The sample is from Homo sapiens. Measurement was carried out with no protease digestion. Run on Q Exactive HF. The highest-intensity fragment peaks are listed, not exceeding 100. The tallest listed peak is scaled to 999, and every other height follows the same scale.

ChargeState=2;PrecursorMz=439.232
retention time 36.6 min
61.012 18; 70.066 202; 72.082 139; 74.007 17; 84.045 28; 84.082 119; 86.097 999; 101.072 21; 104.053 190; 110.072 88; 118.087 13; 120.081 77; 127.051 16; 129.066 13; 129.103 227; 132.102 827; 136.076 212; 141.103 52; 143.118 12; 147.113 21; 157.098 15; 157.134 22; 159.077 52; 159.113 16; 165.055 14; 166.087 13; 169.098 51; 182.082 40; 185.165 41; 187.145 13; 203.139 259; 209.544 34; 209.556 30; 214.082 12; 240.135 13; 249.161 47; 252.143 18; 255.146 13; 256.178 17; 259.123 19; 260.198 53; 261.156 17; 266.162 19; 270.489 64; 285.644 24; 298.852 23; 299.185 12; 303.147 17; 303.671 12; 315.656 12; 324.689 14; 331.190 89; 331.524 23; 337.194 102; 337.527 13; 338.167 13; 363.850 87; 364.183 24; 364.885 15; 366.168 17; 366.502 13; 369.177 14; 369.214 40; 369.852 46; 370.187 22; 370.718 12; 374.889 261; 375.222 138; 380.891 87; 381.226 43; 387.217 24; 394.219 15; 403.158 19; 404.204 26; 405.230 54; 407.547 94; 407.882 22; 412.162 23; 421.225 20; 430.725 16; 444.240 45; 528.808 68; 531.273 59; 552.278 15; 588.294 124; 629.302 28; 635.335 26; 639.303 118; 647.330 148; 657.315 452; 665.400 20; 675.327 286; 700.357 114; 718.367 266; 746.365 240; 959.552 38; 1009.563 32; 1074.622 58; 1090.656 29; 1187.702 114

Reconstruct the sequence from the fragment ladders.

Precursor m/z 439.232, charge 2+, neutral mass 876.449 Da.

b ladder, starting at 1.007 for a proton, read from the N-terminus:
b2 256.178: +255.171 = tentatively R + V, order unknown
b3 387.217: +131.039 = M
b4 444.240: +57.023 = G
b5 531.273: +87.033 = S
b6 588.294: +57.021 = G
b7 675.327: +87.033 = S
b8 746.365: +71.038 = A
Last b ion to MH+ minus water: 113.08 = L/I

Together the steps give <gap 255.171>MGSGSAL, with each open stretch written as its mass. Mass does not tell L from I, so L stands for either.

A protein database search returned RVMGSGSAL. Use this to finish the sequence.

- RV: calculated 255.170, observed 255.171
Whole peptide: calculated 876.449 Da, measured 876.449.

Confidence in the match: secure, 99%
Peak assignments: y1 at 132.102, y2 at 203.139, b2 at 256.178, b3 at 387.217, b4 at 444.240, b5 at 531.273, b6 at 588.294, b7 at 675.327, b7^2 at 338.167, b8 at 746.365, b6-H2O^2 at 285.644, b7-H2O at 657.315, a7 at 647.330, a8 at 718.367, precursor-NH3^2 at 430.725, internal-SA at 159.077, imm V at 72.082, imm L/I at 86.097, imm M at 104.053